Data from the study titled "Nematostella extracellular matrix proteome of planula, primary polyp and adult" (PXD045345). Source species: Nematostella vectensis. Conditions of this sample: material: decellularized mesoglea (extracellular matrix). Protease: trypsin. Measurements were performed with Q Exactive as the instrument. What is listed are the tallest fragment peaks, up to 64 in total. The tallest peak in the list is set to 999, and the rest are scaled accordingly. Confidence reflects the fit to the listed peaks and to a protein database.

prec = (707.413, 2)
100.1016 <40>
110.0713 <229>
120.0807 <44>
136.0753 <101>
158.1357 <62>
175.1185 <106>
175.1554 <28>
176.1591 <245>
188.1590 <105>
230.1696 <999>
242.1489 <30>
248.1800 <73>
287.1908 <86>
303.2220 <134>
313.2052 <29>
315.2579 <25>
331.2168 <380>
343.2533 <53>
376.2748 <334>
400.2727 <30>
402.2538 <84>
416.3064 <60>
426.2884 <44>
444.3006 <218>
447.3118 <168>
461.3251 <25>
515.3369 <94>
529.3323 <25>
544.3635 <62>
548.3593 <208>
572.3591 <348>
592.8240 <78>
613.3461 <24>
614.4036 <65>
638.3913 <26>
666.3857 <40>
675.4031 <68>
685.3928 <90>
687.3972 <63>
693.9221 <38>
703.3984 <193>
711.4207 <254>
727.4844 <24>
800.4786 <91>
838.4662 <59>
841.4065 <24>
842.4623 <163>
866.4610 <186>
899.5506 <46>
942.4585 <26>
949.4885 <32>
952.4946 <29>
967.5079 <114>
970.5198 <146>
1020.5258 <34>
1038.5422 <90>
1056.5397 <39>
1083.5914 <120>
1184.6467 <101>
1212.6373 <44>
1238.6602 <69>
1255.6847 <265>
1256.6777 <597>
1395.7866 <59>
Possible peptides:
#1 [TMT6plex]-TLQMYTAK[TMT6plex] [99%]
Modifications: a TMT 6/10/11-plex tag on the N-terminus and a TMT 6/10/11-plex tag on K8; Calculated monoisotopic mass: 1412.8103 Da; Backbone bonds with an ion: 7 of 7; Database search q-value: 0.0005; Protein: Conserved oligomeric Golgi complex subunit 5 helical domain-containing protein (NEMVEDRAFT_v1g98402, A7RYX8); Position in protein: 338-345; Protein's organism: Nematostella vectensis; Measured neutral mass: 1412.811 Da; Order not fixed by the main ion series: none
Peak identities: [(136.0753, "imm Y"), (230.1696, "intact tag"), (242.1489, "int. LQ"), (303.2220, "a1+"), (331.2168, "b1+"), (376.2748, "y1+"), (416.3064, "a2+"), (426.2884, "b2-H2O+"), (444.3006, "b2+"), (447.3118, "y2+"), (544.3635, "a3+"), (548.3593, "y3+"), (572.3591, "b3+"), (675.4031, "a4+"), (685.3928, "b4-H2O+"), (703.3984, "b4+"), (711.4207, "y4+"), (838.4662, "a5+"), (842.4623, "y5+"), (866.4610, "b5+"), (967.5079, "b6+"), (970.5198, "y6+"), (1020.5258, "b7-H2O+"), (1038.5422, "b7+")]